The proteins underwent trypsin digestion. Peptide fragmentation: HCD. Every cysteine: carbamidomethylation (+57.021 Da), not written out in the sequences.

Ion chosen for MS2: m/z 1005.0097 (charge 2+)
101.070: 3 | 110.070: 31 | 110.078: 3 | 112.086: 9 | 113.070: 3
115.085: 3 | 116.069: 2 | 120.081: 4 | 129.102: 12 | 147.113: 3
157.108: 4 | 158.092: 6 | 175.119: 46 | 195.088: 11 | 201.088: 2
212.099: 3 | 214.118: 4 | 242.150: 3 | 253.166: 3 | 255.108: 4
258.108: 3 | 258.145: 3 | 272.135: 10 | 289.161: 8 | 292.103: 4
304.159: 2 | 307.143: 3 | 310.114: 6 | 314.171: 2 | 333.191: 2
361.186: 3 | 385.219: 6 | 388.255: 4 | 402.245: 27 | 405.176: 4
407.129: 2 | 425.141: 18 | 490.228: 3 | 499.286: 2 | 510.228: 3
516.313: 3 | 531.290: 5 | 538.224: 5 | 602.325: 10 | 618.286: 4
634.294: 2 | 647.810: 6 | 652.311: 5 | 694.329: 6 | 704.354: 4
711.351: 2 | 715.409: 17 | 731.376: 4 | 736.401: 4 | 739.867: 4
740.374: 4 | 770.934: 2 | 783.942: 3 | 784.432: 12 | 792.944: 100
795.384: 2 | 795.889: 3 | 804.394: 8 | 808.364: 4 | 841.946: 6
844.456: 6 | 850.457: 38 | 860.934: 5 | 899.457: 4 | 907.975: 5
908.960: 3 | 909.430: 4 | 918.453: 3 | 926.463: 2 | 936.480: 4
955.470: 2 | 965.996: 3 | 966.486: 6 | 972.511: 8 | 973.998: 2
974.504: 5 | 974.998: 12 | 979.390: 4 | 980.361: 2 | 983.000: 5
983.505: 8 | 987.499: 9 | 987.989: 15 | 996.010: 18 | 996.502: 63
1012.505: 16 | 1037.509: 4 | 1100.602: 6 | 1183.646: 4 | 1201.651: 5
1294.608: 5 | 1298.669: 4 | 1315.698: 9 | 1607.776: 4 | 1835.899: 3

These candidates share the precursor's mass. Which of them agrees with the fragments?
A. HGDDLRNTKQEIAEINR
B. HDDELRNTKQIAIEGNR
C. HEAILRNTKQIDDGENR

Choose A, HGDDLRNTKQEIAEINR.

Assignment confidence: 99%
What each peak is: 175.119 = y1+, 289.161 = y2+, 402.245 = y3+, 531.290 = y4+, 602.325 = y5+, 715.409 = y6+, 844.456 = y7+, 972.511 = y8+, 1100.602 = y9+, 1201.651 = y10+, 1315.698 = y11+, 736.401 = y12++, 792.944 = y13++, 850.457 = y14++, 907.975 = y15++, 936.480 = y16++, 195.088 = b2+, 310.114 = b3+, 425.141 = b4+, 538.224 = b5+, 694.329 = b6+, 808.364 = b7+, 1037.509 = b9+, 1294.608 = b11+, 647.810 = b11++, 704.354 = b12++, 739.867 = b13++, 1607.776 = b14+, 804.394 = b14++, 860.934 = b15++, 157.108 = y1-H2O+, 158.092 = y1-NH3+, 272.135 = y2-NH3+, 385.219 = y3-NH3+, 1183.646 = y10-H2O+, 1298.669 = y11-NH3+, 783.942 = y13-H2O++, 784.432 = y13-NH3++, 841.946 = y14-NH3++, 899.457 = y15-NH3++, 292.103 = b3-H2O+, 407.129 = b4-H2O+, 795.384 = b14-H2O++, 510.228 = a5+, 996.010 = precursor-H2O++, 996.502 = precursor-NH3++, 201.088 = internal AE, 258.108 = internal QE, 314.171 = internal EIA, 499.286 = internal KQEI, 101.070 = imm. Q, 110.070 = imm. H, 112.086 = imm. R-NH3, 740.374 = b13++ isotope, 795.889 = b14-H2O++ isotope